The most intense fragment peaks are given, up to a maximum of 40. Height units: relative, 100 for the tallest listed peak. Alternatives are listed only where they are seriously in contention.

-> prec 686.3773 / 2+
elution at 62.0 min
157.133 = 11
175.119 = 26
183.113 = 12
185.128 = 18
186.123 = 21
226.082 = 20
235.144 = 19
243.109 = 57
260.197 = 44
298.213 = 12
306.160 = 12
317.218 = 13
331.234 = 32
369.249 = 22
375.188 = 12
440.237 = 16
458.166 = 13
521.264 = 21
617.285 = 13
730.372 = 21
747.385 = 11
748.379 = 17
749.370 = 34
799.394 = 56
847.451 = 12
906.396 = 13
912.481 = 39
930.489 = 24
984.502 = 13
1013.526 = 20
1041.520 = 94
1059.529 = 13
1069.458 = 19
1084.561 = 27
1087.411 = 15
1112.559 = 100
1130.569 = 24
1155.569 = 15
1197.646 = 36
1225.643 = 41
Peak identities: 1112.559: b10 | 1041.520: b9 | 799.394: b7 | 260.197: y2 | 1225.643: b11 | 912.481: b8 | 1197.646: a11 | 331.234: y3 | 1084.561: a10 | 521.264: b9++ | 1013.526: a9 | 185.128: b2 | 157.133: a2
Proposed sequence: LAEREAELEALK
Conf.: confident
Chemical formula: C59H102N16O21 | Monoisotopic mass: 1370.7405 Da | Precursor mass error: -0.4 ppm | Matched intensity: 52% | Bond coverage: 6 of 11 | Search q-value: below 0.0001 | Protein match: Cell division protein ZapA (SPO1867, Q5LSA1) | Organism: Ruegeria pomeroyi | Observed mass: 1370.740 Da

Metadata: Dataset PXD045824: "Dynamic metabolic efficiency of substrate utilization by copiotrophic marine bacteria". Organisms in this study: Alteromonas macleodii and Ruegeria pomeroyi DSS-3. Sample conditions: strain: DSS-3; material: cells; medium: glucose + acetate. enzyme=trypsin. Which instrument? Orbitrap Fusion.